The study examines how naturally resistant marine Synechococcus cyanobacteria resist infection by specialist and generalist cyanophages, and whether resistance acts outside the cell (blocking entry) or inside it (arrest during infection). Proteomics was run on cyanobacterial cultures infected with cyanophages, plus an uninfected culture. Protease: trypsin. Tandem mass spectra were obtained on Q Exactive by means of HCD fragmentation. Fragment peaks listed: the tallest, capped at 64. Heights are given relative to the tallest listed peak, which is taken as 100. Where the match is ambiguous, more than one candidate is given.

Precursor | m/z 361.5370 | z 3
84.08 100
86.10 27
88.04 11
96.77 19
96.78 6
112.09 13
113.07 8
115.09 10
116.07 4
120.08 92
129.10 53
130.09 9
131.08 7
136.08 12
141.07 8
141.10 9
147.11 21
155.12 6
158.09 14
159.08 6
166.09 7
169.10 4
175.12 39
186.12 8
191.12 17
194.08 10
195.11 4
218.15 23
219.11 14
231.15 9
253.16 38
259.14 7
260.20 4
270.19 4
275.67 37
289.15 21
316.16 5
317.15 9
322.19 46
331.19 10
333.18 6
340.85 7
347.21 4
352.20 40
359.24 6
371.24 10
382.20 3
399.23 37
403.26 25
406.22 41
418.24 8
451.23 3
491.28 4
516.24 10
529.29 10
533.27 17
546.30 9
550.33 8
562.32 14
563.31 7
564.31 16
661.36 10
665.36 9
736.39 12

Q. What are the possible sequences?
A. KFAADFK[Carbamidomethyl]AK
ID confidence: 90%

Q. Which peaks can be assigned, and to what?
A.
147.11: y(1)
218.15: y(2)
403.26: y(3)
550.33: y(4)
275.67: y(4) 2+
665.36: y(5)
333.18: y(5) 2+
736.39: y(6)
347.21: b(3)
418.24: b(4)
533.27: b(5)
129.10: y(1)-H2O
130.09: y(1)-NH3
259.14: b(2)-NH3
516.24: b(5)-NH3
84.08: imm(K-NH3)
88.04: imm(D)
120.08: imm(F)

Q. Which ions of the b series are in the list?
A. b3, b4 and b5.